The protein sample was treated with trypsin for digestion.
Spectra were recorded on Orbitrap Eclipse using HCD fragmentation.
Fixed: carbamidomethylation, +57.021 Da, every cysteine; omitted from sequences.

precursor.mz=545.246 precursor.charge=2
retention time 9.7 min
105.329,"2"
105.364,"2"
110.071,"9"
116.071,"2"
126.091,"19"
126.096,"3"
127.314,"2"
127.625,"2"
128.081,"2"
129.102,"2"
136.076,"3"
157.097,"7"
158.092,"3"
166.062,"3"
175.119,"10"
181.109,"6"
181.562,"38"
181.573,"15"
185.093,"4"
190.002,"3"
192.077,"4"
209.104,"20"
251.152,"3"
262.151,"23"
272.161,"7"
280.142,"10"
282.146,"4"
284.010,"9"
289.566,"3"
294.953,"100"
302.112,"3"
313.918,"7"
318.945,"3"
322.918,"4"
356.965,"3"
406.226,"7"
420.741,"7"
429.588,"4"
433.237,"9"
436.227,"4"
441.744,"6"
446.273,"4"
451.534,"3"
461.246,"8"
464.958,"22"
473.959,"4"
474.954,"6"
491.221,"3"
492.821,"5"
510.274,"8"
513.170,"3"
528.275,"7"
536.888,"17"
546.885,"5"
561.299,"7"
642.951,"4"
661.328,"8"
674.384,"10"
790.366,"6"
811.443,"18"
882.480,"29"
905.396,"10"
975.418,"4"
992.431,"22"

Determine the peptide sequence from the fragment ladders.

Precursor at m/z 545.246 and 2+, hence neutral mass 1088.477 Da.

With water plus a proton (19.018) as the starting point, the y ladder from the C-terminus reads:
y1 175.119: +156.101 = R
y2 262.151: +87.032 = S
y4 491.221: +229.070 = a gap consistent with D + N
y 661.328: +170.107 = a gap consistent with A + V, or G + L/I
y 790.366: +129.038 = E
y 905.396: +115.030 = D
y 992.431: +87.035 = S
Mass difference, last y ion to MH+: 97.05 = P

From these steps alone: PSDE{170.107}{229.070}SR.

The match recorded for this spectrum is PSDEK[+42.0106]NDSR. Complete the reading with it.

K[+42.0106] accounts for the 170.107 gap (calc. 170.106).
ND accounts for the 229.070 gap (calc. 229.070).
The whole peptide comes to 1088.473 Da, against 1088.477 measured.

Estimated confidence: very high, 99%
Peak annotations: 126.09 is immonium K(ac)-NH3, 157.10 is a2, 158.09 is y1-NH3, 175.12 is y1, 185.09 is b2, 262.15 is y2, 491.22 is y4, 661.33 is y5, 790.37 is y6, 905.40 is y7, 992.43 is y8